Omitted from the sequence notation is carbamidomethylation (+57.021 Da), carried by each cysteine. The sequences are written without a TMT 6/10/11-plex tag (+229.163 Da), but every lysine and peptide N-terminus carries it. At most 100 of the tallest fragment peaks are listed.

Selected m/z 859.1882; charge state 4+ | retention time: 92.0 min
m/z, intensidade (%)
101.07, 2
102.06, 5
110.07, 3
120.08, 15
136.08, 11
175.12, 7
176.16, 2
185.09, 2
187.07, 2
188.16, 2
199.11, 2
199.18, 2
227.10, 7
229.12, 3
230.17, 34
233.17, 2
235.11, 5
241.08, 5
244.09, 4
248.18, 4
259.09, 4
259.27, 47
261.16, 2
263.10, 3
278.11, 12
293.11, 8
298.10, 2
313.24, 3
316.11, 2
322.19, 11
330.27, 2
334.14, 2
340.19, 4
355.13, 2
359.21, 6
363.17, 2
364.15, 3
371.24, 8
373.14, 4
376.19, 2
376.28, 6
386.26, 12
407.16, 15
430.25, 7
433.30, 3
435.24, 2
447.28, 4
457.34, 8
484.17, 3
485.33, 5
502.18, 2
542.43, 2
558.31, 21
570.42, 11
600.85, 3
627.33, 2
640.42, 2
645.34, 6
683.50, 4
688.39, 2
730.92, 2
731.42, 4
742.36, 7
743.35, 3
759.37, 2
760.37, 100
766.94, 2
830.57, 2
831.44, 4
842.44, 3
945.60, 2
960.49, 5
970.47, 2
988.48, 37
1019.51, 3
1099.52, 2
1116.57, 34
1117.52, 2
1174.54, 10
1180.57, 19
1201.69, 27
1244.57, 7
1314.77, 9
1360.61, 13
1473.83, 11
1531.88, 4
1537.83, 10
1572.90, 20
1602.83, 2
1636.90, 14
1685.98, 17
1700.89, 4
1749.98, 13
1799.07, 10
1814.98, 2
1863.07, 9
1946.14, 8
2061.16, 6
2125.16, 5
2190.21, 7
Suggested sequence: EAQSDVEEGADFLIVKPSLSYM[+15.9949]DIM[+15.9949]R (very strong)
Monoisotopic mass: 3432.7199 Da | Mass error: +1.1 ppm | Explained intensity: 51% | Cleavages seen: 13 of 25 | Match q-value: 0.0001 | Protein's organism: Bacillus subtilis | Measured neutral mass: 3432.724 Da
Marked peaks:
  101.07 imm(Q)
  102.06 imm(E)
  120.08 imm(F)
  136.08 imm(Y)
  175.12 y1
  230.17 tag ion
  244.09 int. GAD
  298.10 int. EEG-H2O
  316.11 int. EEG
  334.14 int. ADF
  359.21 b1
  371.24 y3-CH4SO
  373.14 int. EGAD
  376.19 int. DFL
  430.25 b2
  435.24 y3
  558.31 b3
  570.42 int. IVK
  627.33 b4-H2O
  645.34 b4
  683.50 int. LIVK
  742.36 b5-H2O
  760.37 b5
  842.44 y12-NH3++
  960.49 a7
  970.47 b7-H2O
  988.48 b7
  1099.52 b8-H2O
  1117.52 b8
  1174.54 b9
  1180.57 y10-CH4SO
  1244.57 y10
  1360.61 b11
  1537.83 y11-CH4SO
  1636.90 y12-CH4SO
  1700.89 y12
  1749.98 y13-CH4SO
  1863.07 y14-CH4SO
  2125.16 y16-CH4SO

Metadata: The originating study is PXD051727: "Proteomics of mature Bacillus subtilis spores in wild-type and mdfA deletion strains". Sample: Bacillus subtilis PY79. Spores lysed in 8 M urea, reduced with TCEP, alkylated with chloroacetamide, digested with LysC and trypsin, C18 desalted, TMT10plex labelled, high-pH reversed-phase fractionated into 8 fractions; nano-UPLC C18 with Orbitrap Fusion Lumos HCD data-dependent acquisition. The sample: strain: PY79; material: mature spores; extract: high pH reversed-phase peptide fraction; fraction: 3. Peptides were produced with trypsin as the protease.